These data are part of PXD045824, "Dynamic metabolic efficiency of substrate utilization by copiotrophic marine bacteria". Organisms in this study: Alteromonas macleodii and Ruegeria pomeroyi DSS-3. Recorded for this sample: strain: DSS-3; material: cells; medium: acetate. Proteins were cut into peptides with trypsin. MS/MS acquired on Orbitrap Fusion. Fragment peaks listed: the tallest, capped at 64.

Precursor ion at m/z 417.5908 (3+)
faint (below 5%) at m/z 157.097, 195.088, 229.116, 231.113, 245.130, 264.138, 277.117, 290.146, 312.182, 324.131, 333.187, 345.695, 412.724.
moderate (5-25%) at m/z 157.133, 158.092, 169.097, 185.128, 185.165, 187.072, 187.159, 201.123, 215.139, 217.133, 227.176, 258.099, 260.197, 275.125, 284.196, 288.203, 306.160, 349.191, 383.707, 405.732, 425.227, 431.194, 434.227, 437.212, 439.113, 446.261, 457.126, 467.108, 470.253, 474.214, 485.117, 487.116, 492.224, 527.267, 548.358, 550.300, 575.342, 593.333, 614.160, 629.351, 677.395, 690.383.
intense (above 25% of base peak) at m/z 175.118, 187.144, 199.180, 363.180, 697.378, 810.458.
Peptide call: TLLIIGLGHTGR
Posterior probability: 99%
Elemental formula: C56H99N17O15
Error: -0.1 ppm
Share of listed intensity explained: 39%
Bonds covered: 6 of 11
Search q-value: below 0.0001
Protein: D-isomer specific 2-hydroxyacid dehydrogenase family protein (SPO1700, Q5LSR6)
Protein positions: 146-157
Protein's organism: Ruegeria pomeroyi
Residues whose order the peaks leave open: T1-L2, G6-L7, G8-H9, T10-G11
Matched peaks:
a2	187.144
y1	175.118
y7	697.378
y8	810.458
b2	215.139
y5	527.267
y8++	405.732
y7++	349.191
y1-NH3	158.092
int(IIG)	284.196
y3	333.187
y5++	264.138